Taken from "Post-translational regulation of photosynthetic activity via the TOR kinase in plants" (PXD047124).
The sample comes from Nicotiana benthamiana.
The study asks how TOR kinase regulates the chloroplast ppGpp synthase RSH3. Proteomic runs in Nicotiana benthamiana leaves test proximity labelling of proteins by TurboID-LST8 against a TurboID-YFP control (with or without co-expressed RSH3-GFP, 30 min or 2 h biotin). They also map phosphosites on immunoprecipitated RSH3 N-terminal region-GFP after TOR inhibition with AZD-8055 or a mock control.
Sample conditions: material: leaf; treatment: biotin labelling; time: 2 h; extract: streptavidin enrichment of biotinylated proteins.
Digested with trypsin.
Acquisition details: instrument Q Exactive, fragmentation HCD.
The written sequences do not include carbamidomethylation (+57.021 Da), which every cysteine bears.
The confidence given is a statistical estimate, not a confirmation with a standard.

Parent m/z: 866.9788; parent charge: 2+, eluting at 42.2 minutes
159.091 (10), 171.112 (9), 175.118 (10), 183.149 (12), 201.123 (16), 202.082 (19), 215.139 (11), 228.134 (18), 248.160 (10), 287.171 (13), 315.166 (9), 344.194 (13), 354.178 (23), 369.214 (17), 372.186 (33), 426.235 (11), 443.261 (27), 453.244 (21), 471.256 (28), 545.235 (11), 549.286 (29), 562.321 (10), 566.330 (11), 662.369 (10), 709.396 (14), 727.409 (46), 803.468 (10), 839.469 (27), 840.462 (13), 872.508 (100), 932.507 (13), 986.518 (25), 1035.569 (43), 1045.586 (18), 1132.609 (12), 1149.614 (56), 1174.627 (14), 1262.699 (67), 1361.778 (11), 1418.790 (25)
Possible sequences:
#1 SGGLGVLNYPLISDVTK: 75%
#2 other: 25%
What each peak is: 872.508 is y8; 1262.699 is y11; 1149.614 is y10; 1035.569 is y9; 372.186 is b5; 549.286 is y5; 471.256 is b6; 443.261 is a6; 1418.790 is y13; 354.178 is b5-H2O; 453.244 is b6-H2O; 202.082 is b3; 228.134 is int(LN); 201.123 is int(IS); 344.194 is a5; 287.171 is a4; 566.330 is b7-H2O; 1361.778 is y12; 248.160 is y2; 662.369 is y6; 315.166 is b4; 171.112 is int(GL)